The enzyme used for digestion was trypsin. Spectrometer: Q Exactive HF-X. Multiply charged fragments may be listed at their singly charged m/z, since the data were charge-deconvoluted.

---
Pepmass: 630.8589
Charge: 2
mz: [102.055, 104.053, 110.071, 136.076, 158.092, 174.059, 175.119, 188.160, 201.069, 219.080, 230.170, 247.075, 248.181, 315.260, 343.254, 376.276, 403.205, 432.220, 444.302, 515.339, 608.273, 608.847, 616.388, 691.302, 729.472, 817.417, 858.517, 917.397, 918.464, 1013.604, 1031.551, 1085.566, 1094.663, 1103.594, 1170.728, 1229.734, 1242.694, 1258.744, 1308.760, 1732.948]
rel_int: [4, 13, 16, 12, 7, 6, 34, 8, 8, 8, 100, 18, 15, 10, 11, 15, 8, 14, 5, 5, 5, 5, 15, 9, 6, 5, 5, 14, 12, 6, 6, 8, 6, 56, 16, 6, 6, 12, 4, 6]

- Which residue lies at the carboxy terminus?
  Arginine, R.

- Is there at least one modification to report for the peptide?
  Yes, as follows: a TMT 6/10/11-plex tag on the N-terminus.

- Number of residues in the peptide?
  The peptide has 9 residues.

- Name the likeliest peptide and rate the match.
  [+229.1629]-LTATIENNR [firm]

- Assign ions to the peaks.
  * 230.170 = tag ion
* 175.119 = y1
* 616.388 = b4
* 918.464 = y8
* 343.254 = b1
* 315.260 = a1
* 403.205 = y3
* 158.092 = y1-NH3
* 729.472 = b5
* 858.517 = b6
* 515.339 = b3
* 444.302 = b2
* 817.417 = y7
* 102.055 = imm E